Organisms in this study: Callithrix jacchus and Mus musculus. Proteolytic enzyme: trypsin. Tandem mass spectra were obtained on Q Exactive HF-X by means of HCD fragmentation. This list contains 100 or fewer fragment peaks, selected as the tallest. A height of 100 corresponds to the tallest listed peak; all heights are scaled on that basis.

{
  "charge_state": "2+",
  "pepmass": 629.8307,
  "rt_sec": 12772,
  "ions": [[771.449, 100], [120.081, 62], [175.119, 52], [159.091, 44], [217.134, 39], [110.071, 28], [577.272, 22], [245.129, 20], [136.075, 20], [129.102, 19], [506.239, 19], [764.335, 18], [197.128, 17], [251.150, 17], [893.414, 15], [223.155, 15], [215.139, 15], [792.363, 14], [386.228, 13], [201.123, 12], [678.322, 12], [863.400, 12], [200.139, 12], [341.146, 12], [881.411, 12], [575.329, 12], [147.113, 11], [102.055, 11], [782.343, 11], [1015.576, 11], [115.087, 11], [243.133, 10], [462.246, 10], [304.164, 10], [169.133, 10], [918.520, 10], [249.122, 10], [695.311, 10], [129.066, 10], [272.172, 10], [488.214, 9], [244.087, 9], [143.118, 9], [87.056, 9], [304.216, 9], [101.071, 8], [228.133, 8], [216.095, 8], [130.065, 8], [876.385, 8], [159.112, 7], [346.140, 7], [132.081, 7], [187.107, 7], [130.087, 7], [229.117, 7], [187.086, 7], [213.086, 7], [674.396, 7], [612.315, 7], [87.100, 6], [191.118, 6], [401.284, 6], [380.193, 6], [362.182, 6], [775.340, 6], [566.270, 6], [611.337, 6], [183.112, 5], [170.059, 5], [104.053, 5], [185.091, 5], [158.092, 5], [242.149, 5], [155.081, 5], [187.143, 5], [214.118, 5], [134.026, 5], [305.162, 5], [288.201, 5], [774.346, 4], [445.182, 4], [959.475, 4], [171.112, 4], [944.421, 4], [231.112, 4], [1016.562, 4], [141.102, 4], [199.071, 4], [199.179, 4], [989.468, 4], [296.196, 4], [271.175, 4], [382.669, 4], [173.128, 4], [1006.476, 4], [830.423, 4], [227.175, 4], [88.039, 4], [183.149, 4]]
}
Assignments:
y1 +R	175.119
y3 +TW	462.246
y4 +I	575.329
y5 +V	674.396
y6 +P	771.449
y6²⁺	386.228
y7 +F	918.520
y8 +P	1015.576
b2 +AG	129.066
b4 +DP	341.146
b5 +F	488.214
y1-NH3	158.092
a2	101.071
a3	216.095
immonium D	88.039
immonium F	120.081
immonium W	159.091
Proposed sequence: AGDPFPVITWR, very high, 99%
Chemical formula: C60H87N15O15 | Calculated monoisotopic mass: 1257.6506 Da | Mass error: -3.0 ppm | Neutral mass: 1257.647 Da | Order taken from the database: A1-G2, T9-W10